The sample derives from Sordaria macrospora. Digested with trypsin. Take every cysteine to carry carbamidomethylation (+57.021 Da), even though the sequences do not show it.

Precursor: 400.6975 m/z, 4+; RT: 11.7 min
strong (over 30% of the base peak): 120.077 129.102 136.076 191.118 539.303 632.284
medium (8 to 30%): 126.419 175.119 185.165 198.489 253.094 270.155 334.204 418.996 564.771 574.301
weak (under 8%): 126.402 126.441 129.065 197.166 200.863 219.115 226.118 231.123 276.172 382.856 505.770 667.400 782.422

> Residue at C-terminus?
Arginine (R)

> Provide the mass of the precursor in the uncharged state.
1598.761 Da = 4 × (m/z − 1.00728).

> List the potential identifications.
{"AFSM(+15.99)HDIDKHGIGR": "firm, 99%"}

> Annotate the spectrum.
y(1) 175.119 | y(5) 539.303 | y(5)^2 270.155 | y(6) 667.400 | y(6)^2 334.204 | y(7) 782.422 | y(9)^2 505.770 | y(10)^2 574.301 | b(2) 219.115 | a(2) 191.118

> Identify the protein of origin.
Arginase (SMACR_03556, A0A8S9A3X1), residues 253 to 266.